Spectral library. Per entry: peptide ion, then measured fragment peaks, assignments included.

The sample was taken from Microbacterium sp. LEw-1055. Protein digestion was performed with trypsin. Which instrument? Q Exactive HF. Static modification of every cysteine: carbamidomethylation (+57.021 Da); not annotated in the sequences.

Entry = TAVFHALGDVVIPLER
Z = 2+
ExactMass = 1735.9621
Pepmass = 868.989
Peak;m/z;Rel. Int.;Annotation
1;145.10;20;a2
2;173.09;89;b2
3;175.12;61;y1
4;209.10;66;int. HA
5;257.14;26;int. FH-CO
6;272.16;53;b3
7;285.13;75;int. FH
8;514.30;78;y4
9;627.32;24;b6
10;825.52;36;y7
11;997.57;65;y9
12;1011.55;21;
13;1110.64;100;y10
14;1181.68;85;y11
15;1318.73;26;y12
Confidence in the match: very high

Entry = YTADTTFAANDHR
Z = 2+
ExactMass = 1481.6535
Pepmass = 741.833
Peak;m/z;Rel. Int.;Annotation
1;110.07;9;immonium H
2;136.08;76;immonium Y
3;175.12;18;y1
4;192.10;49;
5;237.12;36;a2
6;247.11;20;b2-H2O
7;312.18;100;y2
8;683.32;19;y6
9;754.56;10;
10;830.39;32;y7
11;1032.48;12;y9
12;1218.55;11;y11
Confidence in the match: very high